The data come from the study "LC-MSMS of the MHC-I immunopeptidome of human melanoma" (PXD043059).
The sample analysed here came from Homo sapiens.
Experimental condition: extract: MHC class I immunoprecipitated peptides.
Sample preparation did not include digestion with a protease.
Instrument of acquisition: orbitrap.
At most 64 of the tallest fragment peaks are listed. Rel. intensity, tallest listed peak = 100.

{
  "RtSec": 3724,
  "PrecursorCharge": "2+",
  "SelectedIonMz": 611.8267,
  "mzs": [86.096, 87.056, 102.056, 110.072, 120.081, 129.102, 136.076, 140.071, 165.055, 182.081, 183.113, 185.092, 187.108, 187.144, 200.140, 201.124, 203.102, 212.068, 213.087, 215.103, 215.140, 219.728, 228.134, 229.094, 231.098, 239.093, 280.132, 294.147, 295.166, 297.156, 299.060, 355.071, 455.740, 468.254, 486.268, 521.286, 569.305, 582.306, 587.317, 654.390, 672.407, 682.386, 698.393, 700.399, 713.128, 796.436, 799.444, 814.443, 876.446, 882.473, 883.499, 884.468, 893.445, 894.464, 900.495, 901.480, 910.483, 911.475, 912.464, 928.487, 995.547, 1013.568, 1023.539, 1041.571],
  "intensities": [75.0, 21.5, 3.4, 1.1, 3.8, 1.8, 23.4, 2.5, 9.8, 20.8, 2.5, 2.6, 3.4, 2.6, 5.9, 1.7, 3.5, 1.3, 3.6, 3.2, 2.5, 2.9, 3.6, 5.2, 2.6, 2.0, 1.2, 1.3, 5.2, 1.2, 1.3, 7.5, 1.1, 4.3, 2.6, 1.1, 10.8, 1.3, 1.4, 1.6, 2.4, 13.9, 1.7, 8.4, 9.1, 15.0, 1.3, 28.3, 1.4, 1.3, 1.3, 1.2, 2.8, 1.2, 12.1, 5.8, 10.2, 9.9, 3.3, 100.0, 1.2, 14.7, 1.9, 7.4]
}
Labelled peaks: [(86.096, "Imm-L/I"), (87.056, "Imm-N"), (102.056, "a1"), (136.076, "Imm-Y"), (182.081, "y1"), (183.113, "TV-H2O internal"), (187.144, "TL-CO internal"), (200.140, "LN-CO internal"), (201.124, "TV internal"), (203.102, "a2"), (213.087, "b2-H2O"), (215.140, "TL internal"), (228.134, "LN internal"), (229.094, "NN internal"), (231.098, "b2"), (295.166, "y2"), (455.740, "b8-H2O(2+)"), (468.254, "b4-H2O"), (486.268, "b4"), (521.286, "b9(2+)"), (569.305, "b5-H2O"), (587.317, "b5"), (672.407, "a6"), (682.386, "b6-H2O"), (700.399, "b6"), (796.436, "b7-H2O"), (814.443, "b7"), (900.495, "a8"), (910.483, "b8-H2O"), (928.487, "b8"), (1041.571, "b9")]
Best candidate: ETVRTLNNLY
Chance of being right: 99%
Other candidates: none
Calculated mass: 1221.6354 Da | Mass error: +2.9 ppm | Cleavages seen: 7 of 9 | From protein: Golgin subfamily A member 7 (GOLGA7, Q7Z5G4) | Residues: 45-54 | Species: Homo sapiens | Residues the ladder does not order: E1-T2, V3-R4